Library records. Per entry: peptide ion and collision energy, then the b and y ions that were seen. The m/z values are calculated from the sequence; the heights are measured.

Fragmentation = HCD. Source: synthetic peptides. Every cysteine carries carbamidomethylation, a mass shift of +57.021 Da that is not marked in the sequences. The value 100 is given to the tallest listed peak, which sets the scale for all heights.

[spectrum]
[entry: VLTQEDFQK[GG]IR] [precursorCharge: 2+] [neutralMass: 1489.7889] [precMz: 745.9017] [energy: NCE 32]
m/z, int, ion
175.119, 26, y1
213.160, 36, b2
288.203, 18, y2
314.207, 7, b3
530.341, 22, y3
639.826, 13, y9^2
658.399, 26, y4
805.468, 48, y5
920.495, 72, y6
1049.537, 100, y7
1177.596, 38, y8
1278.644, 62, y9
1391.728, 3, y10

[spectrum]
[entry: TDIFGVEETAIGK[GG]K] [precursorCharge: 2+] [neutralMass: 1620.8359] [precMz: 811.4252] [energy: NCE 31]
m/z, int, ion
147.113, 6, y1
217.082, 43, b2
330.166, 61, b3
389.251, 16, y2
446.272, 65, y3
477.234, 8, b4
495.267, 1, y8^2
534.256, 15, b5
544.801, 2, y9^2
559.356, 24, y4
573.312, 5, y10^2
630.393, 22, y5
633.324, 12, b6
646.846, 26, y11^2
703.388, 8, y12^2
731.441, 33, y6
762.367, 3, b7
860.484, 36, y7
891.409, 3, b8
989.526, 97, y8
1063.494, 3, b10
1088.595, 26, y9
1145.616, 100, y10
1292.684, 48, y11
1405.769, 3, y12

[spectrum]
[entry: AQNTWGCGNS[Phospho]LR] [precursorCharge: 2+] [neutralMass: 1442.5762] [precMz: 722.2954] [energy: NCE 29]
m/z, int, ion
175.119, 38, y1
200.103, 76, b2
288.203, 23, y2
314.146, 27, b3
415.194, 29, b4
626.266, 16, y5
786.296, 11, y6
843.318, 100, y7
1029.397, 60, y8
1130.445, 26, y9
1244.488, 35, y10

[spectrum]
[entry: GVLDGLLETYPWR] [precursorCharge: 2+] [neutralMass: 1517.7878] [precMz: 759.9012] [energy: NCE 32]
m/z, int, ion
157.097, 19, b2
175.119, 10, y1
270.181, 9, b3
361.198, 3, y2
385.208, 5, b4
442.230, 11, b5
458.251, 44, y3
555.314, 8, b6
621.314, 26, y4
668.398, 2, b7
722.362, 47, y5
851.405, 79, y6
964.489, 100, y7
1077.573, 16, y8
1134.594, 47, y9
1249.621, 54, y10
1344.683, 2, b12
1362.705, 14, y11

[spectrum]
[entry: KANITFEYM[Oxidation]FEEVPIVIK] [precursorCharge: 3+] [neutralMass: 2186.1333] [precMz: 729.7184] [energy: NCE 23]
m/z, int, ion
147.113, 17, y1
260.197, 19, y2
285.205, 5, y5^2
314.182, 7, b3
359.265, 15, y3
427.266, 24, b4
484.248, 26, b8^2
528.314, 19, b5
537.316, 34, y9^2
557.766, 74, b9^2
569.402, 88, y5
610.833, 38, y10^2
631.300, 24, b10^2
668.471, 37, y6
675.382, 19, b6
692.365, 41, y11^2
695.821, 36, b11^2
760.342, 35, b12^2
797.513, 87, y7
804.425, 62, b7
809.877, 13, b13^2
880.944, 8, y14^2
914.945, 7, b15^2
926.556, 79, y8
964.479, 5, b16^2
967.488, 53, b8
1073.624, 100, y9
1114.524, 40, b9
1220.660, 10, y10
1261.592, 6, b10
1618.746, 5, b13

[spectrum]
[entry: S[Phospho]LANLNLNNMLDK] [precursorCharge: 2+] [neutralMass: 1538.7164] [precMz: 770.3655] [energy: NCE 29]
m/z, int, ion
147.113, 16, y1
262.140, 27, y2
281.090, 20, b2
352.127, 26, b3
375.224, 20, y3
466.170, 10, b4
506.264, 9, y4
579.254, 12, b5
594.806, 5, y10^2
620.307, 16, y5
630.324, 19, y11^2
734.350, 48, y6
847.434, 42, y7
961.477, 99, y8
1074.561, 43, y9
1188.604, 100, y10
1259.641, 22, y11

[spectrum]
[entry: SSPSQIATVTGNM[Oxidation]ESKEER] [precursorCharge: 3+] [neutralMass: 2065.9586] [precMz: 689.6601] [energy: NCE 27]
m/z, int, ion
175.071, 18, b2
304.162, 9, y2
548.240, 9, y9^2
598.764, 26, y10^2
648.298, 21, y11^2
698.822, 50, y12^2
734.341, 100, y13^2
790.883, 65, y14^2
854.912, 41, y15^2
898.428, 59, y16^2
946.955, 79, y17^2
1095.474, 6, y9
1196.521, 12, y10
1396.637, 6, y12

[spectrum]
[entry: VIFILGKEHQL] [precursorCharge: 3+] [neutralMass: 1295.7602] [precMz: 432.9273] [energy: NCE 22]
m/z, int, ion
213.160, 11, b2
260.160, 2, y2
412.735, 6, y7^2
469.277, 6, y8^2
542.811, 100, y9^2
599.353, 27, y10^2
711.378, 6, y6
824.462, 12, y7
937.547, 1, y8

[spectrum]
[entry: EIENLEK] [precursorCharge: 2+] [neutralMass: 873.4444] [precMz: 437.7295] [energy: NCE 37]
m/z, int, ion
147.113, 100, y1
243.134, 29, b2
276.155, 84, y2
389.239, 53, y3
503.282, 48, y4
632.325, 62, y5
745.409, 4, y6

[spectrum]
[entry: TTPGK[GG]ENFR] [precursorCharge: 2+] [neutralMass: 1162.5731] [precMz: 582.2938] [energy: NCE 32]
m/z, int, ion
203.103, 6, b2
404.209, 1, y5^2
432.720, 1, y6^2
436.230, 2, y3
481.246, 100, y7^2
531.770, 2, y8^2
565.273, 4, y4
807.411, 3, y5
864.432, 11, y6
961.485, 33, y7

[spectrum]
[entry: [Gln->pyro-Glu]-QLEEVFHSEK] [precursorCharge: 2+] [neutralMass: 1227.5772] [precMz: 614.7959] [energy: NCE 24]
m/z, int, ion
147.113, 17, y1
225.123, 14, b2
276.155, 6, y2
354.166, 27, b3
363.187, 37, y3
373.695, 3, y6^2
438.217, 19, y7^2
483.209, 59, b4
500.246, 42, y4
502.738, 27, y8^2
559.280, 2, y9^2
582.277, 32, b5
647.315, 100, y5
729.345, 5, b6
746.383, 38, y6
866.404, 14, b7
875.426, 16, y7
953.436, 4, b8
1004.468, 4, y8
1082.479, 13, b9

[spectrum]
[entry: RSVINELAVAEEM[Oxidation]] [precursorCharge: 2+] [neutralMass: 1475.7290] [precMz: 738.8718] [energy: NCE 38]
m/z, int, ion
166.053, 100, y1
244.140, 2, b2
295.096, 24, y2
343.209, 3, b3
350.193, 9, b6^2
406.735, 9, b7^2
424.138, 3, y3
442.253, 7, b8^2
456.293, 6, b4
495.176, 6, y4
570.336, 7, b5
594.244, 1, y5
699.378, 35, b6
812.462, 15, b7
883.500, 45, b8
982.568, 19, b9
1053.605, 10, b10
1182.648, 12, b11
1311.690, 4, b12